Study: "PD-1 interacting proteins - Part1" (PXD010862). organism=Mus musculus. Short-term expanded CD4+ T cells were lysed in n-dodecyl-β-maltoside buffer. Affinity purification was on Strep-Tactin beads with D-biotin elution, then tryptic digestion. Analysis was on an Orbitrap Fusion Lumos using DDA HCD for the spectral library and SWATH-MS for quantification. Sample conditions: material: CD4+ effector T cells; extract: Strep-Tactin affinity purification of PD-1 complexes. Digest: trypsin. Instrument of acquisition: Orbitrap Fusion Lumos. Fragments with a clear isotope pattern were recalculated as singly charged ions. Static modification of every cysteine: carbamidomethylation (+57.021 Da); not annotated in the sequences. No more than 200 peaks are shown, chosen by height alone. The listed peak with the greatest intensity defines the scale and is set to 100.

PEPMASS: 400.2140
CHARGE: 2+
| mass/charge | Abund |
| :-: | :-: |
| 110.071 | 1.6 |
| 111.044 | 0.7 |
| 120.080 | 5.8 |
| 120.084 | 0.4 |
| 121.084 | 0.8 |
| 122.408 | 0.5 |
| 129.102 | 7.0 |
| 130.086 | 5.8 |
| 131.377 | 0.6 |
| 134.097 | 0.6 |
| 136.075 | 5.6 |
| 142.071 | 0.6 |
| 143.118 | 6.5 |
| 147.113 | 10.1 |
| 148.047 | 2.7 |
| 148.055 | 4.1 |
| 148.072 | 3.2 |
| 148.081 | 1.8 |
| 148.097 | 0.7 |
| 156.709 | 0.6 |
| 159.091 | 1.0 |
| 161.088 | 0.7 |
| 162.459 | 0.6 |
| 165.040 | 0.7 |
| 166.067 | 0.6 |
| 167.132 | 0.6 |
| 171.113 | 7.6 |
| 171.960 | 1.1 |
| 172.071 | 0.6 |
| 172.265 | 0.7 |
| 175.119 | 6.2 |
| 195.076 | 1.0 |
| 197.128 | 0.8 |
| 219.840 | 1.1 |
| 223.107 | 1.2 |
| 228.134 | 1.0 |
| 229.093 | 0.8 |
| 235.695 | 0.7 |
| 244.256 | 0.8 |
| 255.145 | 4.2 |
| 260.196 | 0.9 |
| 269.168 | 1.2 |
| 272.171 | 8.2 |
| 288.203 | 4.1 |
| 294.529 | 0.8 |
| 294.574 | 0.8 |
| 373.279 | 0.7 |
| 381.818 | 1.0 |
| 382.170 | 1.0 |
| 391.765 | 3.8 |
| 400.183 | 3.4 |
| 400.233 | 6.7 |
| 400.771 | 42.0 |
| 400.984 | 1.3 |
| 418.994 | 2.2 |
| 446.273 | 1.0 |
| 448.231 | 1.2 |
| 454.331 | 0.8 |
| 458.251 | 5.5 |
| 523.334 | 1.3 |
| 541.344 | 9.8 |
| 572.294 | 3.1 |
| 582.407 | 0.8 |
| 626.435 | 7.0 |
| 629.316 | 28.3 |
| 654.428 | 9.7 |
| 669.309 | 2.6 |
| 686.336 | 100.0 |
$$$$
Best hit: LGGNWPR
Posterior probability: 99%
Next best: none
Modifications: none
Calculated monoisotopic mass: 798.4137 Da
Matched intensity: 52%
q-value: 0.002
Protein: T-cell surface glycoprotein CD3 delta chain (Cd3d, P04235)
Location: 163-169
Precursor neutral mass: 798.413 Da
Residues whose order the peaks leave open: none
Interpreted peaks: a2 (143.118) | immonium W (159.091) | b2 (171.113) | GN internal (172.071) | y1 (175.119) | b3 (228.134) | GGN internal (229.093) | y2-NH3 (255.145) | y2 (272.171) | y3 (458.251) | y4 (572.294) | y5 (629.316) | y6-NH3 (669.309) | y6 (686.336)